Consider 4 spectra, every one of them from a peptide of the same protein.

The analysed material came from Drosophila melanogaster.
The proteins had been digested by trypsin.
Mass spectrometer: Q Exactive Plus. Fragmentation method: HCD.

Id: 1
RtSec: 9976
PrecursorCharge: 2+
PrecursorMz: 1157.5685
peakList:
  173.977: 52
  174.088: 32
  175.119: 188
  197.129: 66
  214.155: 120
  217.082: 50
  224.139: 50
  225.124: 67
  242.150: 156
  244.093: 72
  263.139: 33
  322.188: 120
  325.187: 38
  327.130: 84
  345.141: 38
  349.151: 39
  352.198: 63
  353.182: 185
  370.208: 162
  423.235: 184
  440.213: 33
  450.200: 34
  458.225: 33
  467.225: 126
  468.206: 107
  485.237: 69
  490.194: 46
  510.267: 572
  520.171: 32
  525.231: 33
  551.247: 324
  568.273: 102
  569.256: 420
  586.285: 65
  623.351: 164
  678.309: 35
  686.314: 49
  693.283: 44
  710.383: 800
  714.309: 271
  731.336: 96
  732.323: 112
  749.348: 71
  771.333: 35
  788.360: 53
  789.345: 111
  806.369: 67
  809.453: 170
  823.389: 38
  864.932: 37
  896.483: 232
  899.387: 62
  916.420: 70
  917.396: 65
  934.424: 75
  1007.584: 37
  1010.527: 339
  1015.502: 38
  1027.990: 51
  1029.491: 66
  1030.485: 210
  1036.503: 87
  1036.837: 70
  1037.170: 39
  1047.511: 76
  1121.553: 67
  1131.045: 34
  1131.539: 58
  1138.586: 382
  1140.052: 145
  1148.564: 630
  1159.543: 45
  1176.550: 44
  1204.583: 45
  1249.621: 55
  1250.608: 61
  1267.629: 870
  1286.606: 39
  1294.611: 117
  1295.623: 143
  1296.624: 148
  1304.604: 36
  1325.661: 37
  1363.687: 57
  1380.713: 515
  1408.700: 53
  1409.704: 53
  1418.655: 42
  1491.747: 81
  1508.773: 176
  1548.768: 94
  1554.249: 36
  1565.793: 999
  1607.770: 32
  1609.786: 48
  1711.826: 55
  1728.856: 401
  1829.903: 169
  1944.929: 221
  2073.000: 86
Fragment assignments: 175.119 y1, 322.188 y2, 423.235 y3, 510.267 y4, 623.351 y5, 710.383 y6, 809.453 y7, 896.483 y8, 1010.527 y9, 1138.586 y10, 1267.629 y11, 1380.713 y12, 1508.773 y13, 1565.793 y14, 1728.856 y15, 864.932 y15++, 1829.903 y16, 1944.929 y17, 2073.000 y18, 242.150 b2, 370.208 b3, 485.237 b4, 586.285 b5, 749.348 b6, 806.369 b7, 934.424 b8, 1047.511 b9, 1176.550 b10, 1304.604 b11, 1418.655 b12, 1121.553 y10-NH3, 1249.621 y11-H2O, 1250.608 y11-NH3, 1363.687 y12-NH3, 1491.747 y13-NH3, 1548.768 y14-NH3, 1711.826 y15-NH3, 1027.990 y18-H2O++, 224.139 b2-H2O, 225.124 b2-NH3, 352.198 b3-H2O, 353.182 b3-NH3, 467.225 b4-H2O, 468.206 b4-NH3, 568.273 b5-H2O, 569.256 b5-NH3, 731.336 b6-H2O, 732.323 b6-NH3, 788.360 b7-H2O, 789.345 b7-NH3, 916.420 b8-H2O, 917.396 b8-NH3, 1030.485 b9-NH3, 1286.606 b11-H2O, 214.155 a2, 1148.564 precursor-H2O++, 217.082 int DT, 244.093 int QD, 327.130 int QDT-H2O, 345.141 int QDT, 349.151 int YGQ, 450.200 int TYGQ, 458.225 int LQDT
Top hit: QLQDTYGQIEQNSVSLSTFR [confident]

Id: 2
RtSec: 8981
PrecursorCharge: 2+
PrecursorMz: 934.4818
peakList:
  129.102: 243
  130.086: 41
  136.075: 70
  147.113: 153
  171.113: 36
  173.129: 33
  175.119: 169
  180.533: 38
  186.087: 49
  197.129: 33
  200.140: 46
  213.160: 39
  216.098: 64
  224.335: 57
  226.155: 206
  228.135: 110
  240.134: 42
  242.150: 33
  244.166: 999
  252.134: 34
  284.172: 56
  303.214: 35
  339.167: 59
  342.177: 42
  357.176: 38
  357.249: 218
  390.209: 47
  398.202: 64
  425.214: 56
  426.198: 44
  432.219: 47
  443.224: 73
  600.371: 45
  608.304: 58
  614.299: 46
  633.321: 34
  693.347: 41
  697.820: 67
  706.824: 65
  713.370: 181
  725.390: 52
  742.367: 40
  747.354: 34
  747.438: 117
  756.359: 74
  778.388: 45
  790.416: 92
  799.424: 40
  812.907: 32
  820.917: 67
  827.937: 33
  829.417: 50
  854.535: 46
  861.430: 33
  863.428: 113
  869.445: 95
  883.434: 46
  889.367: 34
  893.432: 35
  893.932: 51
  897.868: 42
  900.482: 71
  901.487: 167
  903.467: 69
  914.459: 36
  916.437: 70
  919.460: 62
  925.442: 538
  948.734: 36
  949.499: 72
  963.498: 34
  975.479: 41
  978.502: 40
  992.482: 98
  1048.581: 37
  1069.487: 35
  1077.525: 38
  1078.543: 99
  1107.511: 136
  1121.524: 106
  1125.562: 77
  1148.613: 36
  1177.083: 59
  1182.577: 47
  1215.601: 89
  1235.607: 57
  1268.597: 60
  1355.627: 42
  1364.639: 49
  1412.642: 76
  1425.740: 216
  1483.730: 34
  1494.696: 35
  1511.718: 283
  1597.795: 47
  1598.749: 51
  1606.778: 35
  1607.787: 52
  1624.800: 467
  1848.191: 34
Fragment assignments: 147.113 y1, 244.166 y2, 357.249 y3, 600.371 y6, 747.438 y7, 949.499 y9, 1078.543 y10, 1215.601 y11, 608.304 y11++, 1425.740 y13, 713.370 y13++, 820.917 y15++, 228.135 b3, 342.177 b4, 443.224 b5, 790.416 b8, 919.460 b9, 1121.524 b11, 1268.597 b12, 1355.627 b13, 1412.642 b14, 706.824 b14++, 1511.718 b15, 756.359 b15++, 1624.800 b16, 812.907 b16++, 861.430 b17++, 129.102 y1-H2O, 130.086 y1-NH3, 226.155 y2-H2O, 425.214 b5-H2O, 426.198 b5-NH3, 697.820 b14-H2O++, 1494.696 b15-NH3, 747.354 b15-H2O++, 1606.778 b16-H2O, 1607.787 b16-NH3, 200.140 a3, 171.113 int GL, 213.160 int VL, 216.098 int NT
Top hit: GGLNTPLHESDFSGVLPK [confident]

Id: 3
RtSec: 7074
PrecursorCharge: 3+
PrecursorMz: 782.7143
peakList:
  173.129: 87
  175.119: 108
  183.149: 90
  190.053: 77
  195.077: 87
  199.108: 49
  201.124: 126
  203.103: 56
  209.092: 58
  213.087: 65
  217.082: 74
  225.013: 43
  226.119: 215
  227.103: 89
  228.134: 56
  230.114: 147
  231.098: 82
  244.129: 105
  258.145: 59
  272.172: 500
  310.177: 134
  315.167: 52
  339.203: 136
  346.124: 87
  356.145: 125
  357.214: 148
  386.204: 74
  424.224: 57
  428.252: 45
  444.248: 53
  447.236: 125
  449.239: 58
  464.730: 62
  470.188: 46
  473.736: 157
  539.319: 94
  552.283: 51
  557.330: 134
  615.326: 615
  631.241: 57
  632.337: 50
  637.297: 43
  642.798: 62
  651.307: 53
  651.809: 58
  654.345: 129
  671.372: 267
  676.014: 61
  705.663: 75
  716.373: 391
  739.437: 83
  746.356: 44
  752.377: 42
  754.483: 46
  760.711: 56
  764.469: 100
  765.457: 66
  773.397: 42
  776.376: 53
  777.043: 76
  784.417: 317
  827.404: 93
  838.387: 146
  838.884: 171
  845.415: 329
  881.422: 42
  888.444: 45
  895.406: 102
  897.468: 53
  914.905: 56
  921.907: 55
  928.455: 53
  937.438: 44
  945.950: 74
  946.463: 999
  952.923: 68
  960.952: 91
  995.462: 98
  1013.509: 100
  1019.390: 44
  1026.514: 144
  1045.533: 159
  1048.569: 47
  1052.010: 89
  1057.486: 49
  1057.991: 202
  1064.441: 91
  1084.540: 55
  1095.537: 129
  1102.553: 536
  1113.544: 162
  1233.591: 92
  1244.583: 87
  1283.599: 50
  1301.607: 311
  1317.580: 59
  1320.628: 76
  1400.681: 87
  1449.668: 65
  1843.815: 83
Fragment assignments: 310.177 y2, 447.236 y3, 615.326 y5, 716.373 y6, 845.415 y7, 946.463 y8, 473.736 y8++, 1045.533 y9, 1102.553 y10, 1233.591 y11, 1320.628 y12, 1449.668 y13, 838.387 y15++, 895.406 y16++, 995.462 y18++, 1052.010 y19++, 244.129 b2, 357.214 b3, 444.248 b4, 557.330 b5, 671.372 b6, 897.468 b8, 449.239 b8++, 1026.514 b9, 1113.544 b10, 1244.583 b11, 1301.607 b12, 651.307 b12++, 1400.681 b13, 827.404 y7-H2O, 928.455 y8-H2O, 464.730 y8-H2O++, 1084.540 y10-H2O, 651.809 y12-H2O++, 226.119 b2-H2O, 227.103 b2-NH3, 339.203 b3-H2O, 539.319 b5-H2O, 654.345 b6-NH3, 1095.537 b10-H2O, 1283.599 b12-H2O, 642.798 b12-NH3++, 777.043 precursor-NH3+++, 173.129 int LS-CO, 199.108 int TP, 201.124 int LS, 203.103 int TE-CO, 213.087 int TE-H2O, 217.082 int ES, 228.134 int IN, 231.098 int TE, 258.145 int GVT, 315.167 int SIN, 346.124 int EES, 356.145 int PEE, 428.252 int LSIN, 470.188 int NPEE, 631.241 int PEESMG, 838.884 y15++ 13C
Top hit: DKLSINPEESMGVTETPAHYK [confident]

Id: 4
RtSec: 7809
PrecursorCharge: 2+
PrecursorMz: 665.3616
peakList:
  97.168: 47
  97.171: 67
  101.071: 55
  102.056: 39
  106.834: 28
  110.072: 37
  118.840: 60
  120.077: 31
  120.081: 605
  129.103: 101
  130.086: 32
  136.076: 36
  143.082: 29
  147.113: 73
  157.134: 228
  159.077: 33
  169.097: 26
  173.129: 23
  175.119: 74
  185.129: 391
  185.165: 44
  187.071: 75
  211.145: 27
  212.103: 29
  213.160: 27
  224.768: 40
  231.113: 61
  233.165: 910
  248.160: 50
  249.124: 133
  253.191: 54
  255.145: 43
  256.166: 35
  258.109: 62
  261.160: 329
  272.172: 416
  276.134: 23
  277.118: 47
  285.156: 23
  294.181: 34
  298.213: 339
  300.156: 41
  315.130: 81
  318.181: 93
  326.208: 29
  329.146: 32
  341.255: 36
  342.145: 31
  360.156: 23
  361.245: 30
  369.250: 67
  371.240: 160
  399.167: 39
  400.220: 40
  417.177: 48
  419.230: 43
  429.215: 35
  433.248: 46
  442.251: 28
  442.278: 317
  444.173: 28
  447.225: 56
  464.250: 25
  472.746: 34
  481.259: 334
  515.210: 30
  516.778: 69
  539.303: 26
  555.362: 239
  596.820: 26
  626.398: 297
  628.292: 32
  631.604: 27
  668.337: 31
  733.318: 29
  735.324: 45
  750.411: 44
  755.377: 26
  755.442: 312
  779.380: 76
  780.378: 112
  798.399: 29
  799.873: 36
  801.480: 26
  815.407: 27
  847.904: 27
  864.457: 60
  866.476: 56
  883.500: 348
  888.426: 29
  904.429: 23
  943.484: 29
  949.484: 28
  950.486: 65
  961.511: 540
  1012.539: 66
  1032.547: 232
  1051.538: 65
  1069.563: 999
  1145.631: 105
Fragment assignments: 175.119 y1, 272.172 y2, 371.240 y3, 442.278 y4, 555.362 y5, 626.398 y6, 755.442 y7, 883.500 y8, 442.251 y8++, 1012.539 y9, 1069.563 y10, 261.160 b2, 318.181 b3, 447.225 b4, 255.145 y2-NH3, 866.476 y8-NH3, 433.248 y8-H2O++, 429.215 b4-H2O, 233.165 a2, 419.230 a4, 157.134 int AI-CO, 159.077 int GE-CO, 185.129 int AI, 187.071 int GE, 256.166 int AIA, 258.109 int EQ, 300.156 int LGE, 315.130 int GEQ, 329.146 int QEA, 444.173 int GEQE, 101.071 immonium Q, 102.056 immonium E, 120.081 immonium F
Top hit: FLGEQEAIAVPR [confident]

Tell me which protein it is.
Cell division cycle 5, isoform A (Cdc5, Q9W0R0).

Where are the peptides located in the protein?
GGLNTPLHESDFSGVLPK (374-391), DKLSINPEESMGVTETPAHYK (449-469), QLQDTYGQIEQNSVSLSTFR (727-746), FLGEQEAIAVPR (747-758).

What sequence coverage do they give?
The peptides cover 71 of the 814 residues, i.e. 9%.